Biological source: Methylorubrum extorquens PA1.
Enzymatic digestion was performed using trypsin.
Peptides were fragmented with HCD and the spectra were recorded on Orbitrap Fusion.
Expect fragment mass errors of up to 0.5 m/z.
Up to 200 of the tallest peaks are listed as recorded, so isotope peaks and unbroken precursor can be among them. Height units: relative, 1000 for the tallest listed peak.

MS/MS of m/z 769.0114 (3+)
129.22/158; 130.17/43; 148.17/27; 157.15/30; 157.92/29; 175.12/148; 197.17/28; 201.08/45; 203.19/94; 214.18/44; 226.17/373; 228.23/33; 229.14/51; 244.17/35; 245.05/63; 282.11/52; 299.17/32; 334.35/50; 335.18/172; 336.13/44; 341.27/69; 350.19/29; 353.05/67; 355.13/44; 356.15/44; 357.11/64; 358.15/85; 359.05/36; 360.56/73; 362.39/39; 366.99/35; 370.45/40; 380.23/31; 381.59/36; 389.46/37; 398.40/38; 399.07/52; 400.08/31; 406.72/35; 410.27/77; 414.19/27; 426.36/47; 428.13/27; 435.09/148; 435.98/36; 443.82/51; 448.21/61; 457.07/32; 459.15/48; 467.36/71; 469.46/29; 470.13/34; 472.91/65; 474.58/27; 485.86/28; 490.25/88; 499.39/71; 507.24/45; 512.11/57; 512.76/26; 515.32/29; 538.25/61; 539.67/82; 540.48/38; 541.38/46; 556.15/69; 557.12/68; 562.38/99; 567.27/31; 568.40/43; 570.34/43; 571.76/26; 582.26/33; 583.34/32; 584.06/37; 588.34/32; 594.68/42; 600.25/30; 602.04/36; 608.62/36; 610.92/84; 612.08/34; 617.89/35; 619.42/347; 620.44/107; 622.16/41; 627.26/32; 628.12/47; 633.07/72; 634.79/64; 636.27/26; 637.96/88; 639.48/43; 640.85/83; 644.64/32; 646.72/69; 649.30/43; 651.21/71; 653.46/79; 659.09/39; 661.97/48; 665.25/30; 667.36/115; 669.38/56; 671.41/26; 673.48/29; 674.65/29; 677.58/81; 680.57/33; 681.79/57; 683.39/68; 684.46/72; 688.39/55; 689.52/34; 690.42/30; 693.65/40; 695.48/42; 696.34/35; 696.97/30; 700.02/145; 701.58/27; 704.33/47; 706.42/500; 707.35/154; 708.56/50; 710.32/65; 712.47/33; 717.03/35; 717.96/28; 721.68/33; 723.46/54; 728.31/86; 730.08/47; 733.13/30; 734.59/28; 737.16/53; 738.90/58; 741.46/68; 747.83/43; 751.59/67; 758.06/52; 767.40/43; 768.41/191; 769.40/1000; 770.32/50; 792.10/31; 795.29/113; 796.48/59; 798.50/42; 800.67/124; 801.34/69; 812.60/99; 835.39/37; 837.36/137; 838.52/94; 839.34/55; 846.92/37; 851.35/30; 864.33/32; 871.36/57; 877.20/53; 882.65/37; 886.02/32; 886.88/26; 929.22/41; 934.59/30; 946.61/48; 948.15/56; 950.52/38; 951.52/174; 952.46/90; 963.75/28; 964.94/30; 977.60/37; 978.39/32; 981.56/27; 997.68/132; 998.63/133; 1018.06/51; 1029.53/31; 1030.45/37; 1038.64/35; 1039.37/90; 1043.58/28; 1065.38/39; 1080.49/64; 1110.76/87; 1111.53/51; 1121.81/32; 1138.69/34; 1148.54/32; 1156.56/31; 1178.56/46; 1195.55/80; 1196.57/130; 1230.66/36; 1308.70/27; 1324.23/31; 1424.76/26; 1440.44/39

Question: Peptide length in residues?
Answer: The peptide has 20 residues.

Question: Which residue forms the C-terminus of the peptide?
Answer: R, arginine.

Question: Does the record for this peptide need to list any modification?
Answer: Yes. Modification list: carbamidomethylation on C19.

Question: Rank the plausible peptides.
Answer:
1. DSPKPTDQQIDENMSGNIC(cam)R (0.99)

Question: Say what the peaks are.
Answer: 157.15 (y1-H2O), 175.12 (y1 or a2), 203.19 (b2), 335.18 (y2), 410.27 (b4-H2O), 448.21 (y3), 499.39 (b9++), 556.15 (b10++), 562.38 (y4), 619.42 (y5), 620.44 (y5 M+1), 688.39 (y6-H2O), 706.42 (y6), 707.35 (y6 M+1), 723.46 (b7-H2O), 741.46 (b7), 800.67 (b14++), 837.36 (y7), 838.52 (y7 M+1), 951.52 (y8), 952.46 (y8 M+1), 1080.49 (y9), 1195.55 (y10), 1308.70 (y11)

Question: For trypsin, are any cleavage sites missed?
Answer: No.

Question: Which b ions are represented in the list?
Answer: b2, b7, b9, b10 and b14.

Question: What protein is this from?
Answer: Oxidoreductase, 2Fe-2S subunit (TK0001_0782, A0A2N9AJ47), residues 116 to 135; number of other genes with the same peptide: 1.